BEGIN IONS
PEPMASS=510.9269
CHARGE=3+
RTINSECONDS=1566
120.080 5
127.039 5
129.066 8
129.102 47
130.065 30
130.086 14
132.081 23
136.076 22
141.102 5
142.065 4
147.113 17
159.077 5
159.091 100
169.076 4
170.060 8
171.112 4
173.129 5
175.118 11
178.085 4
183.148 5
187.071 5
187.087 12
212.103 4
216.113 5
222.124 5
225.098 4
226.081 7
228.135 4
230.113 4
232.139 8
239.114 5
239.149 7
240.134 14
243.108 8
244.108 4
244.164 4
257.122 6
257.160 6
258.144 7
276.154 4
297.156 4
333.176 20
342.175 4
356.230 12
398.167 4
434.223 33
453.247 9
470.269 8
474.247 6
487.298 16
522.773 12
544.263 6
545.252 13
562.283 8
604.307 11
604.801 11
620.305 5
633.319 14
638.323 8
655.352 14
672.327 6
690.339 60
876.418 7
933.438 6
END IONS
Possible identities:
- KQVNQGWGAQTGEK (0.99)
Chemical formula: C65H103N21O22 | Precursor mass error: +0.1 ppm | Explained intensity: 67% | Bonds covered: 12 of 13 | Observed mass: 1529.759 Da | Residues the ladder does not order: K1-Q2
Explained peaks: imm(W) 159.091; y7 690.339; y1-H2O 129.102; y4 434.223; y3 333.176; y1 147.113; b2-NH3 240.134; y6 633.319; b6 655.352; y1-NH3 130.086; y5-NH3 545.252; b3 356.230; b4-NH3 453.247; b6-NH3 638.323; internal-NQ 243.108; internal-GA 129.066; b4 470.269; y5 562.283; y8 876.418; b2-H2O 239.149; y2-H2O 258.144; b2 257.160; y9 933.438; internal-GAQ 257.122; y7-H2O 672.327; internal-TG 159.077; internal-GW-CO 216.113; internal-GE 187.071; b2-H2O++ 120.080; internal-QT-H2O 212.103; internal-QV 228.135; internal-QVN 342.175; y2 276.154; internal-GW 244.108; internal-QT 230.113

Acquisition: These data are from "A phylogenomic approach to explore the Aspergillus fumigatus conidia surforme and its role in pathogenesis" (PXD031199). Sample conditions: material: conidial surface peptides (trypsin shaving); medium: potato dextrose agar. The digestion used trypsin. Data acquired on Q Exactive HF.